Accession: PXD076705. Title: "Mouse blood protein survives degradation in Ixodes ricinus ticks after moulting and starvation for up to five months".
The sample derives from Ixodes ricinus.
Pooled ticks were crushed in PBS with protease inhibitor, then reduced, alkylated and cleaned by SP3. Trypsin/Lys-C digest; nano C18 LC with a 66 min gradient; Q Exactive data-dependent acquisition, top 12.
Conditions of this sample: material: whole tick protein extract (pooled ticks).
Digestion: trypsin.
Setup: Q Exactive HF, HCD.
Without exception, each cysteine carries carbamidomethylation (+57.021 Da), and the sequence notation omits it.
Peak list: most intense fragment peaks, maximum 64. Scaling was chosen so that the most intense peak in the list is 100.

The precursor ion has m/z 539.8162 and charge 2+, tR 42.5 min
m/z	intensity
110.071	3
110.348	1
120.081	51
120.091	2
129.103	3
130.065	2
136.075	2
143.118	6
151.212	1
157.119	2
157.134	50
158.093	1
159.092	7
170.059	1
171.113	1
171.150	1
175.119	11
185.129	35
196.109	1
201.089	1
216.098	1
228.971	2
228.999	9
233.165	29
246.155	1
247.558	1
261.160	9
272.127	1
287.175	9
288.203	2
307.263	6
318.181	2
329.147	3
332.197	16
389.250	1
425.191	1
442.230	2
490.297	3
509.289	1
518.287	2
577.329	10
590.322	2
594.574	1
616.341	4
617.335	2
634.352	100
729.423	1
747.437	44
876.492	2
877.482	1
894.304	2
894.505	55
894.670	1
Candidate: AIFLGSTTIR
Estimated confidence: very high
Modifications: none
Formula: C49H83N13O14
Calculated monoisotopic mass: 1077.6182 Da
Precursor error: -0.4 ppm
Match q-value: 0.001
Source protein: Uncharacterized protein (V5H859)
Location: 49-58
Precursor neutral mass: 1077.618 Da
Residues the ladder does not order: A1-I2
Fragment assignments:
634.35,y6
894.51,y8
120.08,imm F
157.13,a2
747.44,y7
185.13,b2
233.17,internal-IF-CO
332.20,b3
175.12,y1
577.33,y5
261.16,internal-IF
143.12,internal-LG-CO
616.34,y6-H2O
490.30,y4
876.49,y8-H2O
288.20,y2
318.18,internal-FLG
158.09,y1-NH3
171.11,internal-LG
389.25,y3
877.48,y8-NH3
729.42,y7-H2O